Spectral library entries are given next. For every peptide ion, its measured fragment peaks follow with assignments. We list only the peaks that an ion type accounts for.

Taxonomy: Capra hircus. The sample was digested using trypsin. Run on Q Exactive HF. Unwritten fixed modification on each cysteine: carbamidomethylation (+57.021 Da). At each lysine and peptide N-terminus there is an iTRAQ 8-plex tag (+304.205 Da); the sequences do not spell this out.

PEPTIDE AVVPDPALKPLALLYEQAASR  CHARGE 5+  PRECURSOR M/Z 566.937
136.0753   0.285 (immonium Y) / 158.0932   0.090 (y1-NH3) / 175.1191   0.364 (y1)
262.1533   0.086 (y2) / 282.1804   0.453 (int(PAL)) / 284.1233   0.099 (int(DPA))
305.2100   0.232 (intact tag) / 376.2461   0.847 (b1) / 395.2671   0.099 (int(PLAL))
404.2239   0.147 (y4) / 475.3140   1.000 (b2) / 515.2606   0.124 (y5-NH3)
532.2820   0.189 (y5) / 574.3862   0.305 (b3) / 661.3253   0.184 (y6)
786.4659   0.095 (b5) / 824.3916   0.320 (y7) / 926.5604   0.150 (int(PDPALK))
937.4670   0.179 (y8) / 1331.7358   0.248 (y12)
Reliability: 99%